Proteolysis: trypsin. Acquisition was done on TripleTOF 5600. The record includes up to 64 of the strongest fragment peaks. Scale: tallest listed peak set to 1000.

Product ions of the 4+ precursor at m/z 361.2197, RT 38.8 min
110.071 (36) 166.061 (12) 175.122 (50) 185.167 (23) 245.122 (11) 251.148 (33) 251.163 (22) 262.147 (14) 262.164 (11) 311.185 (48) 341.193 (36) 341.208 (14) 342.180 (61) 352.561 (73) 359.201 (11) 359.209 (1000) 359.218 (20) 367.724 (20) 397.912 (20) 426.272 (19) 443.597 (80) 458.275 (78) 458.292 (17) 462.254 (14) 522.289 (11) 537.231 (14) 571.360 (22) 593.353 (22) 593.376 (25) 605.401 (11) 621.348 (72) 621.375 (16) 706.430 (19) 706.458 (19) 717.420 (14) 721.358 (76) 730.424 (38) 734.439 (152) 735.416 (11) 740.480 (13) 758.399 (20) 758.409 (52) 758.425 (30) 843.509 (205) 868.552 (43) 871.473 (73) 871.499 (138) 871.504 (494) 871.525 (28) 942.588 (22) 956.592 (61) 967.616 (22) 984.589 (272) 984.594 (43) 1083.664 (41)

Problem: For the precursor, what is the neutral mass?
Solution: Using (m/z − 1.00728) × 4, the mass is 1440.850 Da.

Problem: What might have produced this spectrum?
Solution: IHVRVEHIVPSR, firm, 99%

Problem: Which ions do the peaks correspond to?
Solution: 110.071 H immonium | 175.122 y1 | 245.122 y2-NH3 | 251.148 b2 | 262.147 y2 | 341.193 y3-H2O | 342.180 y3-NH3 | 359.201 y3 | 359.209 b6-NH3++ | 367.724 b6++ | 397.912 y10+++ | 443.597 y11+++ | 458.275 y4 | 571.360 y5 | 605.401 b5 | 717.420 b6-NH3 | 734.439 b6 | 843.509 a7 | 871.499 b7 | 956.592 a8 | 984.589 b8 | 1083.664 b9